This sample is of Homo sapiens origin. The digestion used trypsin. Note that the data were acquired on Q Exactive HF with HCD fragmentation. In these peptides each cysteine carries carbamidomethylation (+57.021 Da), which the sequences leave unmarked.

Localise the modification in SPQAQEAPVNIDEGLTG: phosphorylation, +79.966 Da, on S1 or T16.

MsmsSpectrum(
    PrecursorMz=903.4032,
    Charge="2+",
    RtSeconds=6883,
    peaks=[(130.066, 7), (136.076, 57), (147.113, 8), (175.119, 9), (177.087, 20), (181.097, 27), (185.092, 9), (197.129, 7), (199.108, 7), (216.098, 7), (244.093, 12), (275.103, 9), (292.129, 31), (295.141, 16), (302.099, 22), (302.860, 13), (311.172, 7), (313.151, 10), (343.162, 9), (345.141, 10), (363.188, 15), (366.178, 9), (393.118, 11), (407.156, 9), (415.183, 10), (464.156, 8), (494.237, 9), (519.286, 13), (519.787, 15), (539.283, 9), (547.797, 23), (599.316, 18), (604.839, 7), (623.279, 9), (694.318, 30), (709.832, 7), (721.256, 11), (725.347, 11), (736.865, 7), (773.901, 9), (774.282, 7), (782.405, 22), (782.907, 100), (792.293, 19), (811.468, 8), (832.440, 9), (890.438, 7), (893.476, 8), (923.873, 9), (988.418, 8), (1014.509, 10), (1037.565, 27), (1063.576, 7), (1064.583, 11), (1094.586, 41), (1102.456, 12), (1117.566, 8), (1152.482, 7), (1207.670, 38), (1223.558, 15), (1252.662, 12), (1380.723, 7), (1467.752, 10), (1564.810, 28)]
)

The position is S1, as in S(ph)PQAQEAPVNIDEGLTG. What is seen for y2 at 177.087, b7 at 792.293 and b10 at 1102.456 fits S1 and does not fit T16.

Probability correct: 99%
Fragment matches: 177.09 -> y2, 295.14 -> b3-H3PO4, 366.18 -> b4-H3PO4, 393.12 -> b3, 464.16 -> b4, 494.24 -> b5-H3PO4, 623.28 -> b6-H3PO4, 694.32 -> b7-H3PO4, 721.26 -> b6, 774.28 -> b7-H2O, 792.29 -> b7, 890.44 -> b9-H3PO4, 988.42 -> b9, 1014.51 -> y10, 1102.46 -> b10, 1117.57 -> b11-H3PO4